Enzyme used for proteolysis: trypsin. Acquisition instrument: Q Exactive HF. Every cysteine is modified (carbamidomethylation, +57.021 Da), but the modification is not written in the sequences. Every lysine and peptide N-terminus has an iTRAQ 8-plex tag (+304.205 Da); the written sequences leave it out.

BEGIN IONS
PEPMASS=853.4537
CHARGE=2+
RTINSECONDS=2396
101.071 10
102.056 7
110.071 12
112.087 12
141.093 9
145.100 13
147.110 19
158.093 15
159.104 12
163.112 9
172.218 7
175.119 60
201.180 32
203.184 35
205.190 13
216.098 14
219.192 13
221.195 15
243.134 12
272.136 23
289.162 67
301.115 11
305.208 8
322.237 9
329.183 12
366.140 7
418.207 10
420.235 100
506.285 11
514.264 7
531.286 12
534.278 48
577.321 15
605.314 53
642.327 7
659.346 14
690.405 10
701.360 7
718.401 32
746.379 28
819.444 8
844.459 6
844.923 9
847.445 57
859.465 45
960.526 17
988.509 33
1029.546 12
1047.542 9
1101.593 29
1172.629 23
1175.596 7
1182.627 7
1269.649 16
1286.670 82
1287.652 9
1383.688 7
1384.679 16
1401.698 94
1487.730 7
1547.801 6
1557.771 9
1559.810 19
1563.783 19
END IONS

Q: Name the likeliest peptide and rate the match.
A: DNALELSQLENR
Probability: 99%

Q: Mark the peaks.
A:
101.071 Imm-Q
102.056 Imm-E
112.087 Imm-R-17
158.093 y1-17
175.119 y1
216.098 internal SQ
243.134 internal LE
272.136 y2-17
289.162 y2
329.183 internal LSQ
418.207 y3
420.235 b1
506.285 a2
514.264 y4-17
531.286 y4
534.278 b2
577.321 a3
605.314 b3
642.327 y5-17
659.346 y5
690.405 a4
718.401 b4
746.379 y6
844.459 p-18^2
847.445 b5
859.465 y7
960.526 b6
988.509 y8
1029.546 b7-18
1047.542 b7
1101.593 y9
1172.629 y10
1269.649 y11-17
1286.670 y11

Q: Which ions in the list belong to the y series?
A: y1, y2, y3, y4, y5, y6, y7, y8, y9, y10 and y11.